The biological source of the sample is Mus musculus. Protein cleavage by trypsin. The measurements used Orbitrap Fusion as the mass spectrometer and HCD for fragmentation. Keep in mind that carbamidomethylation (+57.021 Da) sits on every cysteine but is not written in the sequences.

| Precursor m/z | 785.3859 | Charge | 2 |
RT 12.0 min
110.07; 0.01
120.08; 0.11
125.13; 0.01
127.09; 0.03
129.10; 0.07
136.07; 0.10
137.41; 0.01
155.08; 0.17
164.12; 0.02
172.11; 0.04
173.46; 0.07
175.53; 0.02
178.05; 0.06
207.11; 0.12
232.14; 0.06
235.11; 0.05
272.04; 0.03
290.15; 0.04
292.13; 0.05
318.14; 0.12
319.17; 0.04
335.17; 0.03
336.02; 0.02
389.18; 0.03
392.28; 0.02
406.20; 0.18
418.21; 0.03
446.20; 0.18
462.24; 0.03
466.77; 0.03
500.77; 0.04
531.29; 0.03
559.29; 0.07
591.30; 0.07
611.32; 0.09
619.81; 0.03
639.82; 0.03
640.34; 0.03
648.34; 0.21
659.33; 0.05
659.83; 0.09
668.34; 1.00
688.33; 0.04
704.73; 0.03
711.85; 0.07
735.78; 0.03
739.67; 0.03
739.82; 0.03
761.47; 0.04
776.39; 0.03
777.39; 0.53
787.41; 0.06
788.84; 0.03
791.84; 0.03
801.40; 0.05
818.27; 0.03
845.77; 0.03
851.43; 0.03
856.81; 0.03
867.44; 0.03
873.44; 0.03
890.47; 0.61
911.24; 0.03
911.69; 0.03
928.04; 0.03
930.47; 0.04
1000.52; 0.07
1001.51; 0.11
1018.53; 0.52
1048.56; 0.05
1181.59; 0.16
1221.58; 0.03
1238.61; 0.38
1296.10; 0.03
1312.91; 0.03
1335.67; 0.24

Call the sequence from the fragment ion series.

With a charge of 2+, the precursor at m/z 785.3859 amounts to 1568.757 Da as a neutral molecule.

y ladder as read from the C-terminus, with water plus a proton (19.018) as the base:
y2 232.14: +213.12 = possibly G + R, or N + V
y3 319.17: +87.03 = S
y4 406.20: +87.03 = S
y(n) 648.34: +242.14 = possibly E + L/I, or K + N
y(n) 777.39: +129.05 = E
y(n) 890.47: +113.08 = L/I
y(n) 1018.53: +128.06 = Q
y(n) 1181.59: +163.06 = Y
y(n) 1238.61: +57.02 = G
y(n) 1335.67: +97.06 = P
MH+ minus the last y ion: 234.09 = possibly A + Y, or F + S, or H + P

b series, read from the N-terminus, beginning at a proton (1.007):
b2 235.11: +234.10 = possibly A + Y, or F + S, or H + P
b4 389.18: +154.07 = possibly G + P

Result: {234.10}PGYQLE{242.14}SS{213.12}, incomplete where a mass is shown. Each L may be isoleucine.

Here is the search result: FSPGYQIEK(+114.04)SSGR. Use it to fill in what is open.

- FS: calculated 234.100, observed 234.10
- K(+114.04): calculated 242.138, observed 242.14
- GR: calculated 213.123, observed 213.12
The peptide's calculated mass is 1568.758 Da.

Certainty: 99%
Explained peaks:
120.08 immonium F
127.09 internal PG-CO
136.07 immonium Y
155.08 internal PG
207.11 a(2)+
232.14 y(2)+
235.11 b(2)+
292.13 internal YQ
318.14 internal PGY
319.17 y(3)+
389.18 b(4)+
406.20 y(4)+
446.20 internal PGYQ
462.24 internal GYQI
500.77 y(8)-H2O++
559.29 internal PGYQI
591.30 y(9)++
619.81 y(10)++
648.34 y(5)+
659.33 y(11)-H2O++
659.83 y(11)-NH3++
668.34 y(11)++
688.33 internal PGYQIE
711.85 y(12)++
776.39 parent-H2O++
777.39 y(6)+
873.44 y(7)-NH3+
890.47 y(7)+
1000.52 y(8)-H2O+
1001.51 y(8)-NH3+
1018.53 y(8)+
1181.59 y(9)+
1221.58 y(10)-NH3+
1238.61 y(10)+
1335.67 y(11)+